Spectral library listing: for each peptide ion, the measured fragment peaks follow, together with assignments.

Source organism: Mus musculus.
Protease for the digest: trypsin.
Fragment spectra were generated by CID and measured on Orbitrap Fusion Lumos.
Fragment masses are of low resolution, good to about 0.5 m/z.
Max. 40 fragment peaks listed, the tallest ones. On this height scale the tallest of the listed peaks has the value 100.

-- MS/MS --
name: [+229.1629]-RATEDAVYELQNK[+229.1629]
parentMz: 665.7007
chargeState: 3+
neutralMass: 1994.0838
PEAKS
[230.2, 4]
[376.2, 10] = y1
[401.8, 28] = b5(2+)
[437.3, 6] = b6(2+)
[473.0, 9]
[480.0, 3]
[486.8, 17] = b7(2+)
[490.3, 32] = y2
[491.3, 4] = y2+i
[505.4, 6]
[514.5, 9]
[550.0, 19]
[554.4, 3]
[568.4, 19] = b8(2+)
[601.3, 10] = y3-NH3
[618.4, 36] = y3
[619.3, 6] = y3+i
[623.4, 6]
[632.9, 100] = b9(2+)
[633.8, 20]
[644.5, 4]
[647.3, 3]
[648.1, 4]
[649.8, 7]
[654.0, 6]
[656.7, 5]
[689.4, 37] = b10(2+)
[714.4, 4] = y4-NH3
[731.4, 16] = y4
[732.4, 4] = y4+i
[739.5, 4]
[753.5, 48] = b11(2+)
[810.6, 17] = b12(2+)
[860.5, 7] = y5
[919.2, 4]
[972.5, 9] = b7
[973.5, 3] = b7+i
[1023.5, 5] = y6
[1193.6, 7] = y8
[1264.6, 5] = b9
Reliability: 99%

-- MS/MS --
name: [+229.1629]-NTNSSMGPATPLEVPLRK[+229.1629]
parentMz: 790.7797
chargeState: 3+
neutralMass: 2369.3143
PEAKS
[421.4, 49] = y5(2+)
[591.1, 20] = y8(2+)
[616.4, 16]
[617.3, 67]
[618.0, 19]
[641.5, 13] = y9(2+)
[725.5, 31] = y11(2+)
[726.5, 11]
[738.4, 43]
[742.4, 17] = y4
[743.5, 11] = y4+i
[754.3, 31] = y12(2+)
[755.4, 14]
[759.1, 100]
[764.2, 15]
[765.2, 11]
[769.1, 13]
[769.8, 12]
[770.6, 15]
[772.7, 16]
[773.4, 13]
[774.9, 34]
[776.3, 34]
[782.0, 20]
[864.4, 17] = b6
[906.6, 11] = y15(2+)
[921.4, 16] = b7
[942.0, 11]
[963.8, 11] = y16(2+)
[965.4, 14]
[1014.3, 20] = y17(2+)
[1098.3, 12]
[1099.2, 12]
[1100.2, 10]
[1107.2, 54]
[1108.2, 42]
[1109.2, 27]
[1180.7, 22] = y8
[1181.7, 18] = y8+i
[1190.5, 10] = b10
Reliability: 99%

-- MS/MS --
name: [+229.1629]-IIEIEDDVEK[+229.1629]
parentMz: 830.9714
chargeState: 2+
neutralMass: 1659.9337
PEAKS
[315.2, 4] = a1
[343.2, 8] = b1
[376.2, 10] = y1
[456.3, 5] = b2
[505.3, 3] = y2
[585.3, 12] = b3
[604.4, 16] = y3
[693.4, 3]
[698.4, 6] = b4
[719.4, 12] = y4
[726.4, 3]
[753.5, 3]
[790.6, 4]
[795.2, 4]
[799.0, 100]
[800.1, 3]
[807.9, 2]
[812.7, 3]
[814.8, 3]
[821.9, 4] = precursor-H2O(2+)
[936.5, 4]
[942.5, 12] = b6
[963.4, 7] = y6
[1057.6, 18] = b7
[1058.5, 3]
[1076.5, 10] = y7
[1077.5, 3] = y7+i
[1156.6, 3] = b8
[1187.5, 4] = y8-H2O
[1205.6, 9] = y8
[1268.5, 3]
[1285.6, 7] = b9
[1318.6, 16] = y9
[1319.6, 2] = y9+i
[1431.7, 4]
[1502.7, 4]
[1503.8, 7]
[1504.7, 3]
[1505.8, 5]
[1506.7, 6]
Reliability: 99%

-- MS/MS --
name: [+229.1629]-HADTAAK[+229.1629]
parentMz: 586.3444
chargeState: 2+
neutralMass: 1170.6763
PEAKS
[230.1, 22]
[339.2, 7] = a1
[367.2, 29] = b1
[376.2, 16] = y1
[438.3, 16] = b2
[447.3, 17] = y2
[471.9, 3]
[507.6, 6]
[508.8, 7]
[518.3, 12] = y3
[521.3, 3]
[526.2, 3]
[543.3, 3]
[553.3, 100] = b3
[554.3, 13] = b3+i
[556.3, 3]
[564.4, 11]
[568.3, 9]
[569.2, 3]
[571.2, 3]
[577.4, 32] = precursor-H2O(2+)
[619.3, 95] = y4
[620.3, 8] = y4+i
[654.2, 7] = b4
[725.3, 10] = b5
[734.4, 31] = y5
[735.4, 3] = y5+i
[796.3, 11] = b6
[805.4, 50] = y6
[806.3, 5] = y6+i
[814.5, 6]
[942.5, 23]
[996.4, 3]
[997.4, 3]
[999.5, 3]
[1013.5, 22]
[1014.5, 30]
[1015.5, 12]
[1016.5, 19]
[1017.5, 22]
Reliability: 99%